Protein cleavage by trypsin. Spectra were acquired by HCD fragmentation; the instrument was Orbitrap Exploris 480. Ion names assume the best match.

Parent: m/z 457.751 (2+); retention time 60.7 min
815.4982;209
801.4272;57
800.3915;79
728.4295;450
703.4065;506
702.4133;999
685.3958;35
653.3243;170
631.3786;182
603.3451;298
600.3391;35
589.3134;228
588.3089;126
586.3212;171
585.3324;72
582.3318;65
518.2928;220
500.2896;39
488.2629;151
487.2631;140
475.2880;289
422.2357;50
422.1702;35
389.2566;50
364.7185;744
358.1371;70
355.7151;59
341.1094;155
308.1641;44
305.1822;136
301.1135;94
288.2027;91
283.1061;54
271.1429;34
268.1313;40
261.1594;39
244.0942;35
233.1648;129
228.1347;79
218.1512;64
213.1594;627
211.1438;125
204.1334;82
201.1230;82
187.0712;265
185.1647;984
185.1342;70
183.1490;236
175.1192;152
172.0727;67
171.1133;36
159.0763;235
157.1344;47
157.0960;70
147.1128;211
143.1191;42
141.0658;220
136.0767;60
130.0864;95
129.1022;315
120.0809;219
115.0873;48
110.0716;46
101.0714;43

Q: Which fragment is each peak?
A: y1-H2O 129.1022, y1-NH3 130.0864, y1 147.1128, a2 159.0763, b2 187.0712, y6-H2O^2 355.7151, y6^2 364.7185, y7^2 422.2357, y4 518.2928, y5 631.3786, y6 728.4295

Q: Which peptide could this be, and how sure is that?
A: ADPIENKK (confidence 0.99)